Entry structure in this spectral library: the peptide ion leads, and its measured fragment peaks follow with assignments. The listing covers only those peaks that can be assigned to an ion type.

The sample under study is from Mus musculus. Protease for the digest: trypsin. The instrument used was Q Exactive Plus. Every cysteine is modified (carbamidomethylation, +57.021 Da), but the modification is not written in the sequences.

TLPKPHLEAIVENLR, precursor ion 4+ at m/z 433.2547
158.09 76 y1-17
175.12 323 y1
183.15 34 internal LP-28
187.14 999 a2
211.14 34 internal LP
215.14 275 b2
226.15 65 internal PK
235.12 84 internal PH
271.18 31 y2-17
288.20 153 y2
385.22 97 y3-17
402.24 448 y3
458.77 294 b8^2
477.24 55 internal PHLE
494.28 497 b9^2
513.28 199 y4-18
514.27 128 y4-17
531.29 590 y4
548.28 103 internal PHLEA
550.82 27 b10^2
573.35 31 internal PKPHL
630.36 197 y5
661.36 35 internal PHLEAI
674.40 65 b6
702.39 119 internal PKPHLE
987.56 66 b9
Certainty: confident

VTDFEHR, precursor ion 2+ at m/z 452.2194
72.08 999 Imm-V
74.06 247 Imm-T
84.04 116 Imm-E-18
102.05 61 Imm-E
110.07 112 Imm-H
112.09 64 Imm-R-17
120.08 64 Imm-F
158.09 56 y1-17
173.13 286 a2
175.12 473 y1
183.11 69 b2-18
201.12 119 b2
294.65 89 y4^2
312.18 220 y2
352.16 70 y5^2
402.68 130 y6^2
441.22 93 y3
574.25 90 b5-18
588.29 272 y4
703.31 236 y5
804.36 222 y6
Certainty: confident

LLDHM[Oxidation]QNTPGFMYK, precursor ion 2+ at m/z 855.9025
120.08 251 Imm-F
129.10 379 y1-18
130.09 269 y1-17
136.08 362 Imm-Y
147.11 467 y1
155.08 111 internal PG
199.18 172 a2
225.10 151 internal DH-28
253.09 215 internal DH
292.16 113 y2-18
302.15 133 internal PGF
310.18 678 y2
366.18 73 internal LDH
433.19 74 internal PGFM
441.22 398 y3
479.26 227 b4
485.22 76 b8^2
562.30 167 b5-64
588.28 129 y4
596.25 110 internal PGFMY
626.30 176 b5
626.79 80 b11-18^2
627.29 96 b11-17^2
645.30 109 y5
653.30 310 y11-64^2
685.30 271 y11^2
690.35 108 b6-64
710.82 181 y12-64^2
742.36 999 y6
742.81 163 y12^2
754.36 119 b6
804.40 156 b7-64
823.90 582 prec-64^2
843.40 181 y7
847.39 82 prec-17^2
868.39 148 b7
905.45 226 b8-64
951.43 221 b8-18
957.45 204 y8
969.44 265 b8
1059.52 83 b10-64
1068.47 186 y9-17
1085.50 181 y9
1123.52 112 b10
1168.54 297 y10-64
1206.59 165 b11-64
1232.54 178 y10
1270.57 149 b11
1401.63 100 b12
Certainty: confident

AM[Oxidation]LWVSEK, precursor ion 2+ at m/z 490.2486
72.08 49 Imm-V
84.08 192 Imm-K-17
86.10 536 Imm-L/I
102.06 45 Imm-E
104.05 199 Imm-M
129.10 330 y1-18
130.09 256 y1-17
147.11 483 y1
155.08 497 b2-64
159.09 139 Imm-W
219.08 999 b2
258.14 98 y2-18
268.17 92 b3-64
276.15 148 y2
332.16 180 b3
345.17 47 y3-18
363.19 980 y3
399.24 42 internal LWV
444.25 38 y4-18
458.25 340 prec-64^2
462.25 583 y4
648.33 707 y5
761.41 856 y6
Certainty: confident